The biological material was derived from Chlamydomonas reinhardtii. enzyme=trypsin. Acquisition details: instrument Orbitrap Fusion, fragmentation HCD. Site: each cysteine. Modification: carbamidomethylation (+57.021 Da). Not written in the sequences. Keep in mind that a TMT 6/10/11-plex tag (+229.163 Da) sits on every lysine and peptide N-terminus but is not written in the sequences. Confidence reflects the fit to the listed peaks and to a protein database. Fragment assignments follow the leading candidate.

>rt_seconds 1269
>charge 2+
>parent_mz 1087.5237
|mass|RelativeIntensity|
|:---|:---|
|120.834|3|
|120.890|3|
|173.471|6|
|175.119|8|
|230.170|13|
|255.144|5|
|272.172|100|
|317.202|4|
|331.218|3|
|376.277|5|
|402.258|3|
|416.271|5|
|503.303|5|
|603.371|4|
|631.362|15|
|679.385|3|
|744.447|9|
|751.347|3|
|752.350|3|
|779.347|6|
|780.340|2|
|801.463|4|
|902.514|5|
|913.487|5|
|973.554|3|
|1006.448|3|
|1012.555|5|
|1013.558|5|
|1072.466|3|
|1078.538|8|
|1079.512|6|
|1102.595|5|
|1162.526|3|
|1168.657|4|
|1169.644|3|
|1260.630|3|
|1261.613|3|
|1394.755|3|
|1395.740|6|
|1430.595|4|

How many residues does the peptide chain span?
Its length is 18 residues.

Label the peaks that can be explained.
175.12	y1+ +R
272.17	y2+ +P
1430.60	y13+
317.20	b1+ +S
416.27	b2+ +V
503.30	b3+ +S
631.36	b4+ +Q
744.45	b5+ +I
801.46	b6+ +G
902.51	b7+ +T
973.55	b8+ +A
1102.60	b9+ +E
255.14	y2-NH3+
603.37	a4+
230.17	whole tag

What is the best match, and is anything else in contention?
SVSQIGTAETGFYCGDPR
Probability correct: 99%
Close rivals: none found

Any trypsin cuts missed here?
Zero missed sites.